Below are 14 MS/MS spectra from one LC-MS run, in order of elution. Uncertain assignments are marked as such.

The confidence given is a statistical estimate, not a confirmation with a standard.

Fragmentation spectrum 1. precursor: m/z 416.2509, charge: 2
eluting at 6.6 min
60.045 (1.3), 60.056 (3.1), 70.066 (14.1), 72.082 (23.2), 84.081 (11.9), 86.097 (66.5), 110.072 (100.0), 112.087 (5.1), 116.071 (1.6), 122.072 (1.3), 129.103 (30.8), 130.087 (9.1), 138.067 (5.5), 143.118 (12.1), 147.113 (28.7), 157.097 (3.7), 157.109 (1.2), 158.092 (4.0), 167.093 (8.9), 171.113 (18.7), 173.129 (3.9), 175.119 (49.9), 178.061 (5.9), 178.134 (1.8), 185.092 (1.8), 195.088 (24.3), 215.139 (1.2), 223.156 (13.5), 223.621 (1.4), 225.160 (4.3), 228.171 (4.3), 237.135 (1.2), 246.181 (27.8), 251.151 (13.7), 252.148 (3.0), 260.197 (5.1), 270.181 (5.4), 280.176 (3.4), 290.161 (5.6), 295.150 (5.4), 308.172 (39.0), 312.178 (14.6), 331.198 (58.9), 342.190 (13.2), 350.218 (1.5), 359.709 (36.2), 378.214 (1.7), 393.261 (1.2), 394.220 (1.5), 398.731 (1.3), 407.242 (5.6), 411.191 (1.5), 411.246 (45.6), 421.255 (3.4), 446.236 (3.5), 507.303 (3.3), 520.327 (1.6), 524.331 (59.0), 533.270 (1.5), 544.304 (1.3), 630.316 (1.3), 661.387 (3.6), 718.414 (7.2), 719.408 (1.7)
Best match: LGHLVHR
Certainty: high
Chemical formula: C37H62N14O8; Precursor error: -0.3 ppm; Share of listed intensity explained: 76%
Marked peaks: 110.07: imm(H), 86.10: imm(L/I), 524.33: y4, 331.20: y5++, 175.12: y1, 411.25: y3, 308.17: b3, 359.71: y6++, 195.09: internal GH, 72.08: imm(V), 171.11: b2, 312.18: y2, 251.15: internal HL, 223.16: internal HL-CO, 143.12: a2, 167.09: internal GH-CO, 718.41: y6, 407.24: prec-H2O++, 290.16: b3-H2O, 295.15: y2-NH3, 112.09: imm(R-NH3), 158.09: y1-NH3, 661.39: y5, 280.18: a3, 421.26: b4, 507.30: y4-NH3, 520.33: b5, 394.22: y3-NH3, 350.22: internal HLV, 393.26: a4, 157.11: y1-H2O, 237.14: internal VH

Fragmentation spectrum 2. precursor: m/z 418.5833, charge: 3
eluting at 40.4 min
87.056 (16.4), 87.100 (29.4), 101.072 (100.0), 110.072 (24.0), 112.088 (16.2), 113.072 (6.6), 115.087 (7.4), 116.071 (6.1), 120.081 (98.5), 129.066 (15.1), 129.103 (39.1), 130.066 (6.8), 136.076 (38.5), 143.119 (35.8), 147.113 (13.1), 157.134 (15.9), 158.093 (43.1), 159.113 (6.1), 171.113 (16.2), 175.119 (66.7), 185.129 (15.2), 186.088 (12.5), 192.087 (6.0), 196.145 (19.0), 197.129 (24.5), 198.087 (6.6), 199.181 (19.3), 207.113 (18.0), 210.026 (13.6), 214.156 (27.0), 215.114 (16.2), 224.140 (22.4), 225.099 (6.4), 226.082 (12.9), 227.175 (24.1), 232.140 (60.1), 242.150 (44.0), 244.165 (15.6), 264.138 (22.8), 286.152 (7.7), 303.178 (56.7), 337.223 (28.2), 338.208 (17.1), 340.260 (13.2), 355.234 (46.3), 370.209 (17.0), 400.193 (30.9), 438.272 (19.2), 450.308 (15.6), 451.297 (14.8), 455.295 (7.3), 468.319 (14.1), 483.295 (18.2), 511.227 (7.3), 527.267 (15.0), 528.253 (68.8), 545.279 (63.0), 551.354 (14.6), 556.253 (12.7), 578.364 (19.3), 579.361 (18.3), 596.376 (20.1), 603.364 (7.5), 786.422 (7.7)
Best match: QLLLAGLQNAGR
Certainty: high
Chemical formula: C54H96N18O16; Precursor error: +2.3 ppm; Share of listed intensity explained: 64%
Marked peaks: 101.07: a1, 528.25: y5-NH3, 175.12: y1, 545.28: y5, 232.14: y2, 303.18: y3, 355.23: b3, 242.15: b2, 158.09: y1-NH3, 143.12: internal GL-CO, 400.19: y4-NH3, 337.22: b3-H2O, 214.16: a2, 227.18: internal LL, 224.14: b2-H2O, 596.38: b6, 578.36: b6-H2O, 199.18: internal LL-CO, 338.21: b3-NH3, 370.21: internal AGLQ, 87.06: imm(N), 112.09: imm(R-NH3), 215.11: y2-NH3, 171.11: internal GL, 157.13: internal LA-CO, 450.31: b4-H2O, 185.13: internal LA, 129.07: internal AG, 468.32: b4, 340.26: internal LLL, 186.09: internal NA, 786.42: y8, 286.15: y3-NH3

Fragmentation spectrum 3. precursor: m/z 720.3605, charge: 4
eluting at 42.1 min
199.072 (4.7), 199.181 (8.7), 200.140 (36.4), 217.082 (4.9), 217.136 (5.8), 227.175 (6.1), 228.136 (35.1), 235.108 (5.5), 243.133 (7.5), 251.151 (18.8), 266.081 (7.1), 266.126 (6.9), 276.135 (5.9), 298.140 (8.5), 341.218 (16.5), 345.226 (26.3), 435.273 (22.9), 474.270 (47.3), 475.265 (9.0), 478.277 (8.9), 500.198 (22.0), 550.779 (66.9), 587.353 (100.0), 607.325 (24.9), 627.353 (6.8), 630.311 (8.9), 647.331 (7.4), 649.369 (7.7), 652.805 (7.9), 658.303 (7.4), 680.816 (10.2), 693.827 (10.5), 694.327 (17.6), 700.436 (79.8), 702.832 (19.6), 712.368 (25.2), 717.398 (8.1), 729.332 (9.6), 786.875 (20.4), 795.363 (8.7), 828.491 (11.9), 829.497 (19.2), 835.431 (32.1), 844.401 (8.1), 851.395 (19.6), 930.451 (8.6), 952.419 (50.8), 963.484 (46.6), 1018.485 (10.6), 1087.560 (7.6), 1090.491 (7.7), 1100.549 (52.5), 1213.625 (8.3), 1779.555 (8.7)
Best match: IMEFHHSHVGQTPAESDFQLLEVAR
Certainty: fairly high
Chemical formula: C127H192N36O39S; Precursor error: +9.1 ppm; Share of listed intensity explained: 48%
Marked peaks: 587.35: y5, 700.44: y6, 952.42: b17++, 474.27: y4, 345.23: y3, 500.20: internal PAESD, 786.88: b14++, 702.83: b12++, 851.40: b15++, 694.33: b12-H2O++ 13C, 828.49: y7, 693.83: b12-H2O++, 630.31: a5, 199.18: internal LL-CO, 795.36: b6, 298.14: internal PAE, 243.13: internal LE, 658.30: b5, 227.18: internal LL, 276.14: internal FQ, 217.14: a2, 217.08: internal ES, 199.07: internal ES-H2O

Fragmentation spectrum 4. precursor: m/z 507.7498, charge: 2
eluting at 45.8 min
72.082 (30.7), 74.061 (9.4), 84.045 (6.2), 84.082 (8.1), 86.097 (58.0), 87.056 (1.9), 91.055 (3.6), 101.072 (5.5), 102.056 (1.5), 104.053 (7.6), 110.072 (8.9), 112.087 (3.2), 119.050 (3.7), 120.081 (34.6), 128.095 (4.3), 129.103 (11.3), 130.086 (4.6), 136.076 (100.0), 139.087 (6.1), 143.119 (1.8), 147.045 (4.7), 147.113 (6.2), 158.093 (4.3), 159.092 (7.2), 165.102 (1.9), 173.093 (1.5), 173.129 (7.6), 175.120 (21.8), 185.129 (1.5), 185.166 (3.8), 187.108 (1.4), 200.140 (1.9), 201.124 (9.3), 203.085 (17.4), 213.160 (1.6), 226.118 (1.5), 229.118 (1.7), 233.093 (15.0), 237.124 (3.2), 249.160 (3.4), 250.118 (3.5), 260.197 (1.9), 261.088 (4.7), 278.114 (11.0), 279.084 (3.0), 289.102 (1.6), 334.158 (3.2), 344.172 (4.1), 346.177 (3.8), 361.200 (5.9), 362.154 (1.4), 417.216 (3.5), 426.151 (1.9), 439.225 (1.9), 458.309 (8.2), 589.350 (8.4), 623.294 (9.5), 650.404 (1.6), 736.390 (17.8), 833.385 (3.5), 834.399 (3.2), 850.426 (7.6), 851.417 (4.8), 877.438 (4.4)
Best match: YNLDFWR with an M+1 precursor
Certainty: medium
Alternative assignments: M[Oxidation]MFMGLIR [very low]
Marked peaks for the leading candidate: 136.08: imm(Y), 86.10: imm(L/I), 120.08: imm(F), 175.12: y1, 736.39: y5, 278.11: b2, 623.29: y4, 201.12: internal LD-CO, 850.43: y6, 159.09: imm(W), 361.20: y2, 261.09: b2-NH3, 158.09: y1-NH3, 344.17: y2-NH3, 250.12: a2, 833.39: y6-NH3, 112.09: imm(R-NH3), 334.16: internal FW, 87.06: imm(N), 229.12: internal LD

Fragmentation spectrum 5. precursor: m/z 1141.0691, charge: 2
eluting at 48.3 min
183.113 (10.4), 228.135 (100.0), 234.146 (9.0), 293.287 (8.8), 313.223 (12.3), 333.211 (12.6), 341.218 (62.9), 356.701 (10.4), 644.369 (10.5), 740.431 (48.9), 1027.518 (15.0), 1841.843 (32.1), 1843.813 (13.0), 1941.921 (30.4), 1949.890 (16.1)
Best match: GAVLVC[Carbamidomethyl]DMSSNFLSRPVDVSK
Certainty: fairly high
Chemical formula: C97H161N27O32S2; Precursor error: -0.3 ppm; Share of listed intensity explained: 65%
Marked peaks: 228.14: b3, 341.22: b4, 1841.84: y16, 1027.52: y18++, 333.21: y3, 313.22: a4, 644.37: y6, 234.15: y2

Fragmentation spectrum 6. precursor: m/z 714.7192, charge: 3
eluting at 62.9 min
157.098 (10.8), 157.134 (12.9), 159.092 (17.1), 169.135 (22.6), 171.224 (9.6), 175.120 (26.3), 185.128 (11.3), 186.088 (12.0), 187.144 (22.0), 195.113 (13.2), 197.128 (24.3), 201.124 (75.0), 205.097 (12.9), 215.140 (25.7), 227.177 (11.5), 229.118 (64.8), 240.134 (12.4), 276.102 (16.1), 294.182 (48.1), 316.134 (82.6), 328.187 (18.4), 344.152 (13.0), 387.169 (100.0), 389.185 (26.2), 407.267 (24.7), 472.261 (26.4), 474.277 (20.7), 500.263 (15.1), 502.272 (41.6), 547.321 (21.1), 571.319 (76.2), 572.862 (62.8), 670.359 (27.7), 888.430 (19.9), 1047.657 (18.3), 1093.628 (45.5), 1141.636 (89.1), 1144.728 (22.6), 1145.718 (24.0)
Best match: IGM[Oxidation]AIPAM[Oxidation]AIPPVIMNTLEK
Certainty: fairly high
Chemical formula: C95H164N22O27S3; Precursor error: +2.8 ppm; Share of listed intensity explained: 47%
Marked peaks: 387.17: internal PAM[Oxidation]A, 1141.64: y10, 316.13: internal PAM[Oxidation], 571.32: y10++, 294.18: internal PPV, 502.27: b5, 670.36: b7, 389.19: b4, 407.27: internal IPPV, 474.28: a5, 888.43: b9, 276.10: internal GM[Oxidation]A

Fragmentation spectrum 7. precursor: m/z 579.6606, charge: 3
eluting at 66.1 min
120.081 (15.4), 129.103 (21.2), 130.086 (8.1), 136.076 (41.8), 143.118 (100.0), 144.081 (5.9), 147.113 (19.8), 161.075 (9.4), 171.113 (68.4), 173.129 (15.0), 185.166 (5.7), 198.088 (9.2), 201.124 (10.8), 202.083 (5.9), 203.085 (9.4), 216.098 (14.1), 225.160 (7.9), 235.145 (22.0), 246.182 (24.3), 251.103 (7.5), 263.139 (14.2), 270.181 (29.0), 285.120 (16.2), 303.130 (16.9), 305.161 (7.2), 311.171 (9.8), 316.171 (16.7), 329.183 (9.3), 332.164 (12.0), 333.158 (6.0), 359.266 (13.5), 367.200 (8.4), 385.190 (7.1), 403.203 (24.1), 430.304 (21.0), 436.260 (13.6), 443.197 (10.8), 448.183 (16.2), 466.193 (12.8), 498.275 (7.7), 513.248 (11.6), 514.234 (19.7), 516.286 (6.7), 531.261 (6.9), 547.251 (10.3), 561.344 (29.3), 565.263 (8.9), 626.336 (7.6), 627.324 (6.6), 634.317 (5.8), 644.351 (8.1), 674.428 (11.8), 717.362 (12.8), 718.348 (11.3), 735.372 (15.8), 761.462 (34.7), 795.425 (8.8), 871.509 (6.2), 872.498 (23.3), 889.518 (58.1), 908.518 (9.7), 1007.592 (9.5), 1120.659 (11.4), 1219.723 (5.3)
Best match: AVVYSNTIQSIMAIVK
Certainty: high
Chemical formula: C78H133N19O23S; Precursor error: +3.3 ppm; Share of listed intensity explained: 78%
Marked peaks: 143.12: a2, 171.11: b2, 889.52: y8, 136.08: imm(Y), 761.46: y7, 561.34: y5, 270.18: b3, 246.18: y2, 403.20: internal SIMA, 872.50: y8-NH3, 235.15: internal VY-CO, 129.10: y1-H2O, 430.30: y4, 147.11: y1, 303.13: internal SNT, 316.17: internal IMA, 285.12: internal SNT-H2O, 735.37: b7, 173.13: internal SI-CO, 263.14: internal VY, 216.10: internal NT, 436.26: y8-H2O++, 359.27: y3, 466.19: internal YSNT, 717.36: b7-H2O, 332.16: internal SIM, 674.43: y6, 718.35: b7-NH3, 201.12: internal SI, 311.17: internal NTI-H2O, 203.09: internal MA, 329.18: internal NTI, 198.09: internal NT-H2O, 644.35: y12-NH3++, 130.09: y1-NH3, 251.10: internal YS, 871.51: y8-H2O, 202.08: internal SN, 634.32: b6

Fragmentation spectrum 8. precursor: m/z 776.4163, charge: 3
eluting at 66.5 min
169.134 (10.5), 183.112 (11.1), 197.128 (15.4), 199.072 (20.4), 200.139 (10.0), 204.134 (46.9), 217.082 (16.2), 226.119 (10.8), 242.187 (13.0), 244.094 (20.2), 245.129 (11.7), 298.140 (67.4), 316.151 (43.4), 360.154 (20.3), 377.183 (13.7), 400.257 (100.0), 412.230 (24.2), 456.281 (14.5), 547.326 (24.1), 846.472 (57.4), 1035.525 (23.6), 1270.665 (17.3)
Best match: ESVLPGAPGSGLESSLAEVFPVGK
Certainty: fairly high
Chemical formula: C104H167N25O35; Precursor error: +9.2 ppm; Share of listed intensity explained: 72%
Marked peaks: 400.26: y4, 298.14: b3-H2O, 846.47: y8, 204.13: y2, 316.15: b3, 547.33: y5, 199.07: b2-H2O, 217.08: b2, 197.13: internal PV, 245.13: internal FP, 226.12: internal PGA, 169.13: internal PV-CO

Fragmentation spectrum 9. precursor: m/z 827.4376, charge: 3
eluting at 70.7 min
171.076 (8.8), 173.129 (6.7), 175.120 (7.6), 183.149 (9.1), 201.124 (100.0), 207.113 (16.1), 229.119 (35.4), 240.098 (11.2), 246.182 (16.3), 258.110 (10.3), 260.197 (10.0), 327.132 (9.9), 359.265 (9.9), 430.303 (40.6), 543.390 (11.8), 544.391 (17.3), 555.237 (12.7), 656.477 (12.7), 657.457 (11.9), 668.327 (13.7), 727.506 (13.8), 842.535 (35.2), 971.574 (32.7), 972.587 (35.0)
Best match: DIEQSIKSETSGSFEDALLAIVK
Certainty: fairly high
Chemical formula: C108H178N26O40; Precursor error: +8.7 ppm; Share of listed intensity explained: 73%
Marked peaks: 201.12: a2, 430.30: y4, 229.12: b2, 842.54: y8, 971.57: y9, 246.18: y2, 727.51: y7, 668.33: b6-H2O, 656.48: y6, 555.24: b5-H2O, 543.39: y5, 240.10: internal EQ-H2O, 258.11: internal EQ, 359.27: y3

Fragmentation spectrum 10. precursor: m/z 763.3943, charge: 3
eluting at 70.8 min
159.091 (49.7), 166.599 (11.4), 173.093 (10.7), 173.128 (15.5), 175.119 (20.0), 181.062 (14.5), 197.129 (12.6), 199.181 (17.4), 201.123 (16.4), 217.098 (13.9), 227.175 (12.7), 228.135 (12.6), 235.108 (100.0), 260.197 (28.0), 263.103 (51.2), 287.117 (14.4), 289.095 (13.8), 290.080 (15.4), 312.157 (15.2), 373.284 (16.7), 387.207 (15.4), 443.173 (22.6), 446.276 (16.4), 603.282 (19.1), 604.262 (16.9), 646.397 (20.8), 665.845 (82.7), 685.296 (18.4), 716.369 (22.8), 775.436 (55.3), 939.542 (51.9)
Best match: LLC[Carbamidomethyl]ESLLEPGC[Carbamidomethyl]QLESLWIK
Certainty: high
Chemical formula: C102H166N24O31S2; Precursor error: +0.8 ppm; Share of listed intensity explained: 55%
Marked peaks: 665.85: y11++, 775.44: y6, 159.09: imm(W), 260.20: y2, 716.37: b6, 443.17: internal PGC[Carbamidomethyl]Q, 646.40: y5, 603.28: b5, 685.30: internal PGC[Carbamidomethyl]QLE, 199.18: a2, 446.28: y3, 201.12: internal SL, 173.13: internal SL-CO, 387.21: b3, 290.08: internal C[Carbamidomethyl]E, 289.10: internal C[Carbamidomethyl]Q, 227.18: b2

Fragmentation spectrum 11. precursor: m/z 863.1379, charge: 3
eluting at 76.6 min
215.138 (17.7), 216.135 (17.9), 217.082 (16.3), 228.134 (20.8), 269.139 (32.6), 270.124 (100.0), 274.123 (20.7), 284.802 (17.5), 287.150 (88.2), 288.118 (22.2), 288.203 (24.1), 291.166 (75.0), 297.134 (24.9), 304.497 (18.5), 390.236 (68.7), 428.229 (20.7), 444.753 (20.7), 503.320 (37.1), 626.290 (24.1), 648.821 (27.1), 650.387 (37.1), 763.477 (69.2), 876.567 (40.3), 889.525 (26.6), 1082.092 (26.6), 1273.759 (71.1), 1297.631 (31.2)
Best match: QWLTDALKENDPSNVLLFLVGSK
Certainty: fairly high
Chemical formula: C118H187N29O36; Precursor error: +8.7 ppm; Share of listed intensity explained: 69%
Marked peaks: 287.15: a2, 291.17: y3, 1273.76: y12, 763.48: y7, 390.24: y4, 876.57: y8, 650.39: y6, 503.32: y5, 1297.63: b11-NH3, 648.82: b11-H2O++, 297.13: b2-H2O, 626.29: b5-H2O, 288.12: internal TDA, 428.23: b3, 216.14: y2-H2O, 215.14: internal LT, 217.08: internal TD

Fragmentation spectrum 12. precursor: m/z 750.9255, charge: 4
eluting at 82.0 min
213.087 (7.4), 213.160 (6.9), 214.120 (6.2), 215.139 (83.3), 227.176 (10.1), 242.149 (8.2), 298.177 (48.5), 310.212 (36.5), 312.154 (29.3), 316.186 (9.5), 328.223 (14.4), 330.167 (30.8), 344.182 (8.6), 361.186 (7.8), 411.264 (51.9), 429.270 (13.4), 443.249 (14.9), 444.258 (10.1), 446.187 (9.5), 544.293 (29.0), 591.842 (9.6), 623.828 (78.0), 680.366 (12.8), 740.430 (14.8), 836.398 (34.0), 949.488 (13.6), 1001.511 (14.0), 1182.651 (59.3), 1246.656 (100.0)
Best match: VTEILTTAGDVITLTIIPTVIYEHM[Oxidation]IK
Certainty: fairly high
Chemical formula: C137H230N30O42S; Precursor error: +7.5 ppm; Share of listed intensity explained: 92%
Marked peaks: 1246.66: y10, 215.14: internal LT, 623.83: y10++, 1182.65: y10-CH4SO, 411.26: internal IPTV, 298.18: internal PTV, 310.21: internal ILT-H2O, 836.40: y6, 330.17: b3, 312.15: b3-H2O, 544.29: y4, 443.25: b4, 740.43: b7-H2O, 328.22: internal ILT, 1001.51: b10, 949.49: y7, 429.27: internal ILTT, 680.37: y11++, 227.18: internal IL, 316.19: internal LTT, 344.18: internal TEI, 213.16: internal VI

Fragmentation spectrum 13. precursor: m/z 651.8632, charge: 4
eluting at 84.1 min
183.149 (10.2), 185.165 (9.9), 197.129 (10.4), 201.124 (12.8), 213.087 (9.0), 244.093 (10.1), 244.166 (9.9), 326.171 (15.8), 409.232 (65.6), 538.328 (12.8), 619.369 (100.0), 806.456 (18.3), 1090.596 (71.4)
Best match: ETLVLYALGVVLQDPSTWPLPHR
Certainty: low
Marked peaks: 619.37: y5, 1090.60: y9, 409.23: y3, 326.17: b3-H2O, 538.33: b5-H2O, 244.09: internal QD, 213.09: b2-H2O

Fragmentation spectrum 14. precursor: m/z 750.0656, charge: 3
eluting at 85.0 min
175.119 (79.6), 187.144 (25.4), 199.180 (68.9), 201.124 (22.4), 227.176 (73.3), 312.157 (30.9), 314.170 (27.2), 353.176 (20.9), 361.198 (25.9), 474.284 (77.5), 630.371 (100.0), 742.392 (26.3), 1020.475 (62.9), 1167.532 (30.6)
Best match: LLLAEVDTLLFDC[Carbamidomethyl]DGVLWR
Certainty: fairly high
Chemical formula: C103H162N24O30S; Precursor error: +6.2 ppm; Share of listed intensity explained: 72%
Marked peaks: 630.37: y5, 175.12: y1, 474.28: y3, 227.18: b2, 199.18: a2, 1167.53: y9, 314.17: internal LAE, 361.20: y2

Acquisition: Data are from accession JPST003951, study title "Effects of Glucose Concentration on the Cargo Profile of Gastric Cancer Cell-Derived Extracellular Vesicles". Sample origin: Mus musculus. Conditions of this sample: strain: GAN-KP gastric cancer cells; material: extracellular vesicles from conditioned medium. The peptides come from proteins digested with trypsin. Measurements were performed with Q Exactive as the instrument.